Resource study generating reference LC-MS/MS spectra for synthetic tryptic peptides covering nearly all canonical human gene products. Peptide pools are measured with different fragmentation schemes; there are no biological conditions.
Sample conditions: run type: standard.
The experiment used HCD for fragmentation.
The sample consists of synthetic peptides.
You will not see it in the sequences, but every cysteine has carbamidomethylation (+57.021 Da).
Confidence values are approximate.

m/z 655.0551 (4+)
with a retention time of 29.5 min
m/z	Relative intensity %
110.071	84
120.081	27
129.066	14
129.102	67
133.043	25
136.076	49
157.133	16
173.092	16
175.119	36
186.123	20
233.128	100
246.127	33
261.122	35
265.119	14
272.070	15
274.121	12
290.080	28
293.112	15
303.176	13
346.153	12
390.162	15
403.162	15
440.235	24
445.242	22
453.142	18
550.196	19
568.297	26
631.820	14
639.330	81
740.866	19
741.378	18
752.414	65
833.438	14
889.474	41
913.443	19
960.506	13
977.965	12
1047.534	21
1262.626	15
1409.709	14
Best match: PYECIECGKAFSQSAHLAQHQR (confidence 0.99)
Modified residues: only the fixed ones; Calculated mass: 2616.1962 Da; Mass error: -1.9 ppm; Backbone bonds with an ion: 18 of 21; Neutral mass: 2616.191 Da
Ions assigned:
- 175.119: y1
- 303.176: y2
- 440.235: y3
- 568.297: y4
- 639.330: y5
- 752.414: y6
- 889.474: y7
- 445.242: y7²⁺
- 960.506: y8
- 1047.534: y9
- 1262.626: y11
- 631.820: y11²⁺
- 1409.709: y12
- 740.866: y13²⁺
- 833.438: y15²⁺
- 913.443: y16²⁺
- 977.965: y17²⁺
- 261.122: b2
- 390.162: b3
- 550.196: b4
- 233.128: a2
- 186.123: internal GK
- 246.127: internal CI-CO
- 265.119: internal YE-CO
- 272.070: internal EC-H2O
- 274.121: internal CI
- 290.080: internal EC
- 293.112: internal YE
- 346.153: internal CGK
- 403.162: internal ECI
- 453.142: internal YEC
- 110.071: immonium H
- 120.081: immonium F
- 133.043: immonium C(cam)
- 136.076: immonium Y